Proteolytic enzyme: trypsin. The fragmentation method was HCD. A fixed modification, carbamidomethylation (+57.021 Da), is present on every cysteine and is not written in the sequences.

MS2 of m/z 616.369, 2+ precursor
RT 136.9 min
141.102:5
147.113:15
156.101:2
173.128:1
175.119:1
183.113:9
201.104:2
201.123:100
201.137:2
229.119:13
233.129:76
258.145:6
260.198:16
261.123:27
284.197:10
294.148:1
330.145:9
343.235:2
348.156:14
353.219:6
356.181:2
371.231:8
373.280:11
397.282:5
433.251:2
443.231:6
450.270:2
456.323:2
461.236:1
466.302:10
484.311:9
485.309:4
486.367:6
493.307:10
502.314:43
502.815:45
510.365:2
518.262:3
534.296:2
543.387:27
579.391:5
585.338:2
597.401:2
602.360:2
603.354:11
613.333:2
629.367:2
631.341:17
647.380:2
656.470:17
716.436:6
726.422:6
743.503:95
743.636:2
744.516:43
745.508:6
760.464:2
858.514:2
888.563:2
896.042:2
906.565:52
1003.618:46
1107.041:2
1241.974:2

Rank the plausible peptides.
DLPYSLGLLLK
Chance of being right: 0.99

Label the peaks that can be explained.
147.113 = y1, 201.123 = a2, 229.119 = b2, 233.129 = int(PY-CO), 258.145 = int(SLG), 260.198 = y2, 261.123 = int(PY), 284.197 = int(LGL), 330.145 = int(PYS-H2O), 348.156 = int(PYS), 371.231 = int(SLGL), 373.280 = y3, 397.282 = int(LGLL), 486.367 = y4, 493.307 = y9-H2O^2, 502.314 = y9^2, 502.815 = y9^2 M+1, 518.262 = int(PYSLG), 543.387 = y5, 631.341 = int(PYSLGL), 656.470 = y6, 743.503 = y7, 888.563 = y8-H2O, 906.565 = y8, 1003.618 = y9